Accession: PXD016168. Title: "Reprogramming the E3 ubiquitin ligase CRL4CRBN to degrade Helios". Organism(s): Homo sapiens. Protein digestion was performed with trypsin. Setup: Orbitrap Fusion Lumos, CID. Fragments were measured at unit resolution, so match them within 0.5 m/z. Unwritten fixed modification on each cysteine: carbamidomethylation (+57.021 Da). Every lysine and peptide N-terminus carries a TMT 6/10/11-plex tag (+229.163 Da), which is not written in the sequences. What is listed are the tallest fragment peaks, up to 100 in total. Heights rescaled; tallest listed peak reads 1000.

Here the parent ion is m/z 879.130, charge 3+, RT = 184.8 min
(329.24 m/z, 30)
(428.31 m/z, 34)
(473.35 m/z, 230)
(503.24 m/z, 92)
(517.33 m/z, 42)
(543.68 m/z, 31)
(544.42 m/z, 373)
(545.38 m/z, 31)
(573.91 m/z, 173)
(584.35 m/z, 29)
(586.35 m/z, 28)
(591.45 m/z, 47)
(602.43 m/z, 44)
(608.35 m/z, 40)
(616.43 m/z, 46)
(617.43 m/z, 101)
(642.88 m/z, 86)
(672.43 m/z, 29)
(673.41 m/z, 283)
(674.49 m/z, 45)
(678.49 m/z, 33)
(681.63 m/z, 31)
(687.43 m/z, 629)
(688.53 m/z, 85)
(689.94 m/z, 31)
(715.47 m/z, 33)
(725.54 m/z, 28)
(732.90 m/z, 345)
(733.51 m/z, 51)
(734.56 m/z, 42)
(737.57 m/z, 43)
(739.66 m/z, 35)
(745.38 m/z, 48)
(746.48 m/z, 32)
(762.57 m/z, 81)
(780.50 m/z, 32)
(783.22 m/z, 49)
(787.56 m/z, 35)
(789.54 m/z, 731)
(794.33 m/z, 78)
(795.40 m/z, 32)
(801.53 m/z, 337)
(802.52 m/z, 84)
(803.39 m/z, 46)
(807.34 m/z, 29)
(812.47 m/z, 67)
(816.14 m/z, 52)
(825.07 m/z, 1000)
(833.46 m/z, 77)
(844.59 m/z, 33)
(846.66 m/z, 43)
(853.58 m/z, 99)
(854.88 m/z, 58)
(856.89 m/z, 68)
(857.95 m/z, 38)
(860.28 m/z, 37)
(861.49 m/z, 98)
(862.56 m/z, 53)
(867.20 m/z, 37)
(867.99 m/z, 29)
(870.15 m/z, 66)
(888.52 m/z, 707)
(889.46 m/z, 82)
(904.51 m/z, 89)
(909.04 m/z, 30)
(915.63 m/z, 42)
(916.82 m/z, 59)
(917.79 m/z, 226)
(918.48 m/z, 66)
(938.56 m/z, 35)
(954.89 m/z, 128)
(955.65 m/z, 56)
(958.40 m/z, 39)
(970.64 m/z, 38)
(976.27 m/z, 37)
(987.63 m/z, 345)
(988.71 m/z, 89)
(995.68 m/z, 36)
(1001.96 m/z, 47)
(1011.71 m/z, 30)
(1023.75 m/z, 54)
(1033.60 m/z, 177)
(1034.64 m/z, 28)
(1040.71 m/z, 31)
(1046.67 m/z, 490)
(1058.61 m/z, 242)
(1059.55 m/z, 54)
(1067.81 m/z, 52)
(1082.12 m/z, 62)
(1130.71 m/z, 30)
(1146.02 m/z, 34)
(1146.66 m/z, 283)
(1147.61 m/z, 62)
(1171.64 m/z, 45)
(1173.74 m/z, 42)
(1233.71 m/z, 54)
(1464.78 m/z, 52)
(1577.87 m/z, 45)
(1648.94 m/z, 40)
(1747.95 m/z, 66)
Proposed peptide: VVYGGGAAEISCALAVSQEAD(-h2o)K 90%
Mods: dehydration on D21
Monoisotopic mass: 2634.3729 Da
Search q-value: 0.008
Protein match: T-complex protein 1 subunit epsilon (CCT5, P48643)
Residues: 418-439
Neutral mass: 2634.368 Da
Fragment matches: b1 at 329.24, b2 at 428.31, y2 at 473.35, y3 at 544.42, y3 isotope at 545.38, b10++ at 573.91, y9++ at 586.35, b3 at 591.45, b11++ at 617.43, y4 at 673.41, y4 isotope at 674.49, b5-H2O at 687.43, b5-H2O isotope at 688.53, b13++ at 732.90, y12++ at 745.38, b6 at 762.57, b14++ at 789.54, y5 at 801.53, y5 isotope at 802.52, b15++ at 825.07, b7 at 833.46, y6 at 888.52, y6 isotope at 889.46, b8 at 904.51, b17++ at 917.79, y7 at 987.63, y7 isotope at 988.71, b9 at 1033.60, b9 isotope at 1034.64, b19++ at 1046.67, y8 at 1058.61, y8 isotope at 1059.55, b20++ at 1082.12, b21++ at 1130.71, b10 at 1146.66, b10 isotope at 1147.61, y9 at 1171.64, b11 at 1233.71, b13 at 1464.78, b14 at 1577.87, b15 at 1648.94, b16 at 1747.95